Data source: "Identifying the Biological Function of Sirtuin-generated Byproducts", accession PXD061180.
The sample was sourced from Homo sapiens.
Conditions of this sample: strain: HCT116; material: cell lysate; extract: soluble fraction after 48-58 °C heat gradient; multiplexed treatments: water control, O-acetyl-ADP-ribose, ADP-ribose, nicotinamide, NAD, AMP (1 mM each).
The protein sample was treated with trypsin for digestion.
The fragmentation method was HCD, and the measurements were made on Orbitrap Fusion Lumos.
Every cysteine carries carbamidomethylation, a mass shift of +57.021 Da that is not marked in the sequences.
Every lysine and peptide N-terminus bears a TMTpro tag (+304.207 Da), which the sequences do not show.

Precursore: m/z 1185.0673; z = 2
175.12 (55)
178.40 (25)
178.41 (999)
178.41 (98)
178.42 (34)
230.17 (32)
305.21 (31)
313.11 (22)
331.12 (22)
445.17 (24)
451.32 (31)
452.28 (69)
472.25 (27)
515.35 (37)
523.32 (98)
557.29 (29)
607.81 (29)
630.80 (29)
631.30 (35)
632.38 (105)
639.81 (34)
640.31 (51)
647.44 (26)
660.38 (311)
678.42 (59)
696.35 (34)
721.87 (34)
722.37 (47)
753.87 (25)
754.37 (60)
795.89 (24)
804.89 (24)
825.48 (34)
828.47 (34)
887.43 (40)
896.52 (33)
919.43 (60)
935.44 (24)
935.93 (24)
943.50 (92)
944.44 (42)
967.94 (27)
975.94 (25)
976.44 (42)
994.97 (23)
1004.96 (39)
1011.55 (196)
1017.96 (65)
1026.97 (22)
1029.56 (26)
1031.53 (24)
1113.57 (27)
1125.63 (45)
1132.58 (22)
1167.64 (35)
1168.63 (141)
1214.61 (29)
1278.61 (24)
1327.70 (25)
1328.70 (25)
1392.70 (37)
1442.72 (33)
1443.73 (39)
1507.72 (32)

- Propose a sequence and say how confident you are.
  FAHPADSTM(+15.99)IDTNDNTVTV (near certain, 99%)

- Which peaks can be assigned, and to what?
  whole tag 305.21; int. DTN-H2O 313.11; int. DTN 331.12; int. TNDN 445.17; b1 452.28; b2 523.32; b9-H2O(2+) 630.80; b9-H2O(2+)+i 631.30; a3 632.38; b9(2+) 639.81; b9(2+)+i 640.31; b3 660.38; b10(2+) 696.35; b11(2+) 753.87; b5 828.47; b6 943.50; b15(2+) 975.94; b15(2+)+i 976.44; b16-NH3(2+) 1017.96; b8-H2O 1113.57; b9-CH4SO 1214.61; b9 1278.61; b10-CH4SO 1327.70; b10-CH4SO+i 1328.70; b11-CH4SO 1442.72; b11-CH4SO+i 1443.73

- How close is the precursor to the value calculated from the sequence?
  The computed m/z is 1185.0661; the error is therefore +1.0 ppm.

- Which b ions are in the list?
  b1, b2, b3, b5, b6, b9, b10, b11 and b15.

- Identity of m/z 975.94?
  The ion observed at m/z 975.94 is b15(2+). It represents the first 15 residues (FAHPADSTMIDTNDN), charge 2+.

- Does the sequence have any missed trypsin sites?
  None.